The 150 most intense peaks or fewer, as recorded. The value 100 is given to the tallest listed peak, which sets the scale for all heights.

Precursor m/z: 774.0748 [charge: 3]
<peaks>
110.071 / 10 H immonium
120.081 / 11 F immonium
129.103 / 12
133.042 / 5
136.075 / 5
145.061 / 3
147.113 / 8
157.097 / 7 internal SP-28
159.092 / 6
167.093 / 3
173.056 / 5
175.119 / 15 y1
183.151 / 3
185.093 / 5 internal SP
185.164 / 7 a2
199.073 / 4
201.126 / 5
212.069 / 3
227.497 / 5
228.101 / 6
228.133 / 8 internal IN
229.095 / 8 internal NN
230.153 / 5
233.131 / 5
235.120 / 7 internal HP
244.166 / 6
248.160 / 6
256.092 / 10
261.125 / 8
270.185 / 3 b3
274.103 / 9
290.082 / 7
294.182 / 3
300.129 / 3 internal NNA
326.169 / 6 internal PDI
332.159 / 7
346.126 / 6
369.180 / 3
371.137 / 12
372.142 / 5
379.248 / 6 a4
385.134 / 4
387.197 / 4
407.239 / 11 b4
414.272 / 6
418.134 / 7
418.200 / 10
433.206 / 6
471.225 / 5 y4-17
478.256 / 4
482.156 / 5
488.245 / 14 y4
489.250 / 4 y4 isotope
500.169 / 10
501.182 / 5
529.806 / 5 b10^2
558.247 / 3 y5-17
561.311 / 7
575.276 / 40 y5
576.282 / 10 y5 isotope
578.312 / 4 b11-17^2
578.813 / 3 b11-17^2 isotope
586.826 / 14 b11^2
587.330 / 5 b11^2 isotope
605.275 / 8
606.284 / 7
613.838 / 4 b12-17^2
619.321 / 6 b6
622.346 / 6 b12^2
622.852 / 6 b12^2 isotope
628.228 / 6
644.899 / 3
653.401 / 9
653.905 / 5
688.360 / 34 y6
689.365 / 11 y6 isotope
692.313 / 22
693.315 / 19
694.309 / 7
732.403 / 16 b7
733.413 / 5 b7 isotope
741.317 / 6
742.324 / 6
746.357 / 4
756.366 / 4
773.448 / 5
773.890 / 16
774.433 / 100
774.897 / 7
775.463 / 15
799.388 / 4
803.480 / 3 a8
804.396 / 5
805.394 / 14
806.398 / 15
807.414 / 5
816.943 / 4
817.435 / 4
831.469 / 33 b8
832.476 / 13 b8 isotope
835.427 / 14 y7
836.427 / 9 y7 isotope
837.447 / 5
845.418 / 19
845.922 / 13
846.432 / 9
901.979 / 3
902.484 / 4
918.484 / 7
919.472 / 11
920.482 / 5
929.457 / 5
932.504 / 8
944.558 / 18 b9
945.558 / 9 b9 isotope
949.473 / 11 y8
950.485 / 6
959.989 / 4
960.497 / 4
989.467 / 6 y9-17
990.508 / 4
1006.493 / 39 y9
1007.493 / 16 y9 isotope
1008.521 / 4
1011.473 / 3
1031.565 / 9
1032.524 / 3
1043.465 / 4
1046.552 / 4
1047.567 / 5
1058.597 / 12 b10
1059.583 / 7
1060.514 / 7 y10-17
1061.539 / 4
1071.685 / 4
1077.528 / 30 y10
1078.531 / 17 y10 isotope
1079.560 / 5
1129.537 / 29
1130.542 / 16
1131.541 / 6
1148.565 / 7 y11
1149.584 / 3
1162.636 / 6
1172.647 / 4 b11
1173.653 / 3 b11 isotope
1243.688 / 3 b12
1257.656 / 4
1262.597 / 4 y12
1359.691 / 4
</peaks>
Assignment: VIGHPDIVINNAAGNFISPSER - 99%
Mods: none
Elemental formula: C102H162N30O32
Error: +2.3 ppm
Matched intensity: 42%
Protein: 2,4-dienoyl-CoA reductase [(3E)-enoyl-CoA-producing], mitochondrial (DECR1, A0A3Q1LNW7)
Organism: Bos taurus
Stretches of unproven order: V1-G3, P5-D6, P19-E21

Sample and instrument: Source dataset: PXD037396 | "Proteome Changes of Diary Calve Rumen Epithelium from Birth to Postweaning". The sample derives from Bos taurus. Sample details: strain: Holstein; material: rumen epithelium. The protein sample was treated with trypsin for digestion. The spectra come from Q Exactive HF, and fragmentation was by HCD.